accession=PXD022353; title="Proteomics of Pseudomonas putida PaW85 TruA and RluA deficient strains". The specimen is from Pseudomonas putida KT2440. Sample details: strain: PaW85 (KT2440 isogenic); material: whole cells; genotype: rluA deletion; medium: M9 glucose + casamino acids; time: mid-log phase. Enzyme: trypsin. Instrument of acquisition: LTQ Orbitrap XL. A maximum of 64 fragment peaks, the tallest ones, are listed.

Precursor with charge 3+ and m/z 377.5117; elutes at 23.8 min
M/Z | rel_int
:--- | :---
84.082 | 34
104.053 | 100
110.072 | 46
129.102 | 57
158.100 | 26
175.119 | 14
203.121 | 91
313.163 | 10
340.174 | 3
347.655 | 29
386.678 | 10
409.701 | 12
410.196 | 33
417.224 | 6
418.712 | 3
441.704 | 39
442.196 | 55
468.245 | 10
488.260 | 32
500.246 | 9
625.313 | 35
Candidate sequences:
1. MVQM(ox)HANQR: probable
Modified residues: oxidation on M4 | Chemical formula: C44H75N17O14S2 | Intensity explained: 64% | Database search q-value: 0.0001 | Neutral mass: 1129.513 Da | Order not fixed by the main ion series: V2-Q3, N7-Q8
What each peak is:
- immonium M, 104.053
- immonium H, 110.072
- y1, 175.119
- a2, 203.121
- y5++, 313.163
- y6++, 386.678
- y3, 417.224
- y7-NH3++, 442.196
- y8-CH4SO++, 468.245
- y4, 488.260
- y8++, 500.246
- y5, 625.313